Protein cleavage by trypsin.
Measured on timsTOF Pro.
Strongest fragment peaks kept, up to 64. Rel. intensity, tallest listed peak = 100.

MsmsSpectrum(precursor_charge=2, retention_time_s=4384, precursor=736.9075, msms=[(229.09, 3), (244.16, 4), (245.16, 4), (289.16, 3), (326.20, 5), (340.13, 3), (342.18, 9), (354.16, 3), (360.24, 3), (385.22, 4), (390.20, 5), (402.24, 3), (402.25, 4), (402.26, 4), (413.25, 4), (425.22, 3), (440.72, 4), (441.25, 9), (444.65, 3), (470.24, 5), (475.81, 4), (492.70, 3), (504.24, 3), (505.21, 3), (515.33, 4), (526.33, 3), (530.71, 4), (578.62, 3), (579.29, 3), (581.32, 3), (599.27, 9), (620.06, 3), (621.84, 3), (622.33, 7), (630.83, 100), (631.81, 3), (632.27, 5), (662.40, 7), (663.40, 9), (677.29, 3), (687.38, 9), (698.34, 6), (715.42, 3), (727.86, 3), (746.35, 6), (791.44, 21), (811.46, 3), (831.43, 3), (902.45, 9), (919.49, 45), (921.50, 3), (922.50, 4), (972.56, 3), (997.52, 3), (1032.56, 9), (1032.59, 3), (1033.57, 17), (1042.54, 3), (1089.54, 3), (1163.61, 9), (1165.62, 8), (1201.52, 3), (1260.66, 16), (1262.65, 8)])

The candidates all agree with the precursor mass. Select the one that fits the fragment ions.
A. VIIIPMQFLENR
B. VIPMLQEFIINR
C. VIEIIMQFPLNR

Answer B: VIPMLQEFIINR. Matched b and y ions stand at 4 for A, 12 for B and 5 for C.

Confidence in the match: confident
Fragment ions: 289.16 -> y2+, 402.25 -> y3+, 515.33 -> y4+, 662.40 -> y5+, 791.44 -> y6+, 919.49 -> y7+, 1032.59 -> y8+, 1163.61 -> y9+, 1260.66 -> y10+, 630.83 -> y10++, 687.38 -> y11++, 441.25 -> b4+, 385.22 -> y3-NH3+, 902.45 -> y7-NH3+, 621.84 -> y10-H2O++, 622.33 -> y10-NH3++, 413.25 -> a4+, 342.18 -> internal IPM, 470.24 -> internal PMLQ, 746.35 -> internal PMLQEF